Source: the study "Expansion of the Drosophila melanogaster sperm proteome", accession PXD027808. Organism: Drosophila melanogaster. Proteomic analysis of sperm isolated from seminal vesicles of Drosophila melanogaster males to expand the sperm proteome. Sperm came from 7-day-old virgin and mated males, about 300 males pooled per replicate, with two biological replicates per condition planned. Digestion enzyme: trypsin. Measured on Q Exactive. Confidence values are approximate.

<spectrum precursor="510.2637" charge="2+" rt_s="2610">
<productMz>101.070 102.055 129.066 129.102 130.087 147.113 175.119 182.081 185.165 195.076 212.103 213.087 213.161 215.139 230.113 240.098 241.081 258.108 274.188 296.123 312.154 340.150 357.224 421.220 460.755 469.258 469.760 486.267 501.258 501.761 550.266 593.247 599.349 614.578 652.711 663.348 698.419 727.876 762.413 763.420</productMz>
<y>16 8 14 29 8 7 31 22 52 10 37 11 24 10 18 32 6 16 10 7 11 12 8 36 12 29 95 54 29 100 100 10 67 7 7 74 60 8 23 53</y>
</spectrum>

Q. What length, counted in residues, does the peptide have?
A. 8 residues long.

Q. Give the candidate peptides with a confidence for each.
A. QEVLEM(ox)VR, 0.99

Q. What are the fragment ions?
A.
- 175.119: y(1)
- 274.188: y(2)
- 421.220: y(3)
- 550.266: y(4)
- 663.348: y(5)
- 762.413: y(6)
- 258.108: b(2)
- 357.224: y(3)-64
- 486.267: y(4)-64
- 599.349: y(5)-64
- 698.419: y(6)-64
- 240.098: b(2)-18
- 241.081: b(2)-17
- 340.150: b(3)-17
- 101.070: a(1)
- 230.113: a(2)
- 501.258: parent-18(2+)
- 102.055: imm(E)